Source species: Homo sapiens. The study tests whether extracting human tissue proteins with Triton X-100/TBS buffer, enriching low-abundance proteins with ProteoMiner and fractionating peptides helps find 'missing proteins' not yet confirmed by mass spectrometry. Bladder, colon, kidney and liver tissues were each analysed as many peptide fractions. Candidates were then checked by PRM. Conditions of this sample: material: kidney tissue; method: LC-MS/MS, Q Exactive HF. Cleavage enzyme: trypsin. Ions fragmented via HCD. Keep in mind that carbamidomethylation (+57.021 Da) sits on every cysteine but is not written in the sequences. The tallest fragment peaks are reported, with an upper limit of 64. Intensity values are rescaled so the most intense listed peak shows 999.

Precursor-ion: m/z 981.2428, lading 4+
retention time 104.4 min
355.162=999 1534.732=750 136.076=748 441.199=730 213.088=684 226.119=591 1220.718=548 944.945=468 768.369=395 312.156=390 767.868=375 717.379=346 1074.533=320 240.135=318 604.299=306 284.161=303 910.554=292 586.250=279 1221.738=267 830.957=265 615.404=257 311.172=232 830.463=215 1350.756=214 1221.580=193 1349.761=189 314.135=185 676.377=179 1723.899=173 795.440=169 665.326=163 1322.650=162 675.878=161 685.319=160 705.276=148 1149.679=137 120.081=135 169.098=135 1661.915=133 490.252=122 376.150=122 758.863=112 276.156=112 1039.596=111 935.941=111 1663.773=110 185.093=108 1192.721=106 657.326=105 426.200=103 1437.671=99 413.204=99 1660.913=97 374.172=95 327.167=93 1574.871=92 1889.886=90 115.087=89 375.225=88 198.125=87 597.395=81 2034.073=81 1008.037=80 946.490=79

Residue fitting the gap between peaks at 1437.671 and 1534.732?
It works out to 97.061, which fits proline (P) (residue mass 97.053).

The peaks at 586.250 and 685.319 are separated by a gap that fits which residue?
Observed 99.069, residue mass 99.068, matched to valine (V).

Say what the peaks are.
  276.16 y_2 +EK
  375.23 y_3 +V
  490.25 y_4 +D
  604.30 y_5 +N
  717.38 y_6 +I
  830.46 y_7 +I
  1074.53 y_9 +ED
  1322.65 y_11 +TF
  1437.67 y_12 +D
  1534.73 y_13 +P
  767.87 y_13++
  1663.77 y_14 +E
  944.95 y_16++ +PQ
  374.17 b_3 +(pyro)-QVY
  586.25 b_5 +PD
  685.32 b_6 +V
  1723.90 b_15
  2034.07 b_19
  758.86 y_13-H2O++
  935.94 y_16-H2O++
  657.33 a_6
  240.14 internal-PAA
  311.17 internal-PAAA
  312.16 internal-PDV
  314.14 internal-PDT
  355.16 internal-PQE
  376.15 internal-YPD
  426.20 internal-APQE
  441.20 internal-PDVE
  705.28 internal-PDTFED
  120.08 imm. F
  136.08 imm. Y
  768.37 y_13++ isotope

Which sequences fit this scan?
(pyro)-QVYPDVEPGYLRPLIPAAAPQEPDTFEDIINDVEK
Confidence: 99%

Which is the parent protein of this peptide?
Aromatic-L-amino-acid decarboxylase (DDC, P20711), residues 28 to 62.

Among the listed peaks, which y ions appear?
y2, y3, y4, y5, y6, y7, y9, y11, y12, y13, y14 and y16.